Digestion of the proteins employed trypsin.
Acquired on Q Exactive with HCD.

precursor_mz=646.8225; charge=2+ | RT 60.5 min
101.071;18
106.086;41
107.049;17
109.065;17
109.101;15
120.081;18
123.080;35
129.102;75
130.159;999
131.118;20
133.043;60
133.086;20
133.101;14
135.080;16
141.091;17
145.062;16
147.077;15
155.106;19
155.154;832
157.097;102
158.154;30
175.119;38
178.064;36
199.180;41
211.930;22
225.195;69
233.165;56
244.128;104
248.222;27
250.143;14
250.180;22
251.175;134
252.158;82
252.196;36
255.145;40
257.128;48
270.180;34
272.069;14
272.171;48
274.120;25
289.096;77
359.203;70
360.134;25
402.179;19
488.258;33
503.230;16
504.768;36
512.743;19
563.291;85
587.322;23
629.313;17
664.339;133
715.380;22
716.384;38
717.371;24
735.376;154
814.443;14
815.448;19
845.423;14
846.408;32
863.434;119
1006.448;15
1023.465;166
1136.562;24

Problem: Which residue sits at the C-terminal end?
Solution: Arginine, symbol R.

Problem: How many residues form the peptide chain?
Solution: It has 11 residues.

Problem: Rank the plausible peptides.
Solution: [+43.0058]-LIC[+57.0215]QATGFSPR (confidence 90%)

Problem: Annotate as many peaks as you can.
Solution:
1023.465 → y9
735.376 → y7
664.339 → y6
863.434 → y8
157.097 → b1
563.291 → y5
129.102 → a1
359.203 → y3
133.043 → immonium C(cam)
272.171 → y2
255.145 → y2-NH3
175.119 → y1
270.180 → b2
488.258 → y4-H2O
846.408 → y8-NH3
360.134 → internal-C[+57.0215]QA
717.371 → y7-H2O
402.179 → internal-IC[+57.0215]Q
101.071 → immonium Q
120.081 → immonium F
503.230 → y9-H2O²⁺
845.423 → y8-H2O

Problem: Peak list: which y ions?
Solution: y1, y2, y3, y5, y6, y7, y8 and y9.

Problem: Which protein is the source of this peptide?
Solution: Immunoglobulin heavy constant mu (IGHM, P01871, Homo sapiens), residues 132 to 142; the same sequence is also encoded elsewhere (other genes: 1).

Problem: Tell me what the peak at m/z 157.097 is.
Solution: Ion: b1. m/z: 157.097. Corresponds to the first residue (L), charge 1+.

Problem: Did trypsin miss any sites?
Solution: Missed sites: 0.